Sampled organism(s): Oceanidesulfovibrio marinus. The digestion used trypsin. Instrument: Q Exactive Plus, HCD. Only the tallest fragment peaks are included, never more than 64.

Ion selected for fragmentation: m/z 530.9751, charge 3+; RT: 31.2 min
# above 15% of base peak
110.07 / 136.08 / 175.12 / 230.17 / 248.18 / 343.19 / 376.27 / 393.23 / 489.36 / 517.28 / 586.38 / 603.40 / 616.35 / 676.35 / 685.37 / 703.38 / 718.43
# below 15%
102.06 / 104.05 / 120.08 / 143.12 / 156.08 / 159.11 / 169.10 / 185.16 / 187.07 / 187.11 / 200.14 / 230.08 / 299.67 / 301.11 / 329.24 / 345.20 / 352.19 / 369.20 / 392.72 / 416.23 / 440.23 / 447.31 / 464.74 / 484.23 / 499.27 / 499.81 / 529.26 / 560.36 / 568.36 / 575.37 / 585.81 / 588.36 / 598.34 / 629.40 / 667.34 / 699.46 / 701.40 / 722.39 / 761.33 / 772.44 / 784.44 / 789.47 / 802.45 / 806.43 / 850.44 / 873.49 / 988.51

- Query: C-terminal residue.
  Lysine, written K.

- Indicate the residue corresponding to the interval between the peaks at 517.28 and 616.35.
  The interval measures 99.07 and matches valine (V), residue mass 99.07.

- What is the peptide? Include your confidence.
  (tmt)-DATVSVAN(deam)NLK(tmt), 99%

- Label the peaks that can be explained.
  376.27 y1; 489.36 y2; 603.40 y3; 718.43 y4; 789.47 y5; 345.20 b1; 416.23 b2; 517.28 b3; 616.35 b4; 703.38 b5; 802.45 b6; 873.49 b7; 988.51 b8; 586.38 y3-NH3; 701.40 y4-NH3; 772.44 y5-NH3; 499.27 b3-H2O; 598.34 b4-H2O; 685.37 b5-H2O; 784.44 b6-H2O; 588.36 a4; 159.11 internal VS-CO; 169.10 internal VS-H2O; 187.07 internal AN(deam); 187.11 internal VS; 230.08 internal N(deam)N; 301.11 internal AN(deam)N; 230.17 tag ion

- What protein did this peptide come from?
  Glycosyltransferase family 2 protein (E8L03_05495, A0ABX6NDV1), residues 45 to 55.